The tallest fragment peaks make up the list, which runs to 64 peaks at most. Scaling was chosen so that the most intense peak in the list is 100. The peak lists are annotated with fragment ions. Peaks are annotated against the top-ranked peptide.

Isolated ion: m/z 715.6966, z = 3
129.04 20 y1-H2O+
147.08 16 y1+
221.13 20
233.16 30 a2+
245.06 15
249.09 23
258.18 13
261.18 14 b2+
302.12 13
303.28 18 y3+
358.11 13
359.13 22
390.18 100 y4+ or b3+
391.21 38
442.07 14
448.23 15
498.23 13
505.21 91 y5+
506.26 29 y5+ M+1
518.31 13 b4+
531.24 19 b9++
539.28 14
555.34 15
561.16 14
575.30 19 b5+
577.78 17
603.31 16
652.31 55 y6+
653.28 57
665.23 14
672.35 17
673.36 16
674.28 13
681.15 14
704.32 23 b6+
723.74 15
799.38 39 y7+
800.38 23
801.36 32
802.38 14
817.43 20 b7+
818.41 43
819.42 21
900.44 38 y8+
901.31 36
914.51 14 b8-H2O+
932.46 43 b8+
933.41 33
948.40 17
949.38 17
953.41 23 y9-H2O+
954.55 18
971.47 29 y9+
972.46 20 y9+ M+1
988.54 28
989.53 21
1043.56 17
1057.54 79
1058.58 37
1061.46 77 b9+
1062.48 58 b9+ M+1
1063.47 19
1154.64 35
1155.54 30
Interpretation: FLEKGEIDELATFFN[Deamidated]SGVK (90%)
Modifications: deamidation on N15
Chemical formula: C99H149N21O32
Precursor error: +0.1 ppm
Cleavages seen: 14 of 18
Order not shown by the fragments: F1-L2, E3-K4, N15-S16, G17-V18

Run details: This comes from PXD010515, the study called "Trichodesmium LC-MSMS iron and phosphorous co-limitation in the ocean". This one is from Trichodesmium erythraeum IMS101. Sample conditions: strain: IMS101. Enzyme used for proteolysis: trypsin. Source instrument: Orbitrap Fusion. Low-resolution MS/MS; allow 0.5 m/z on fragment masses.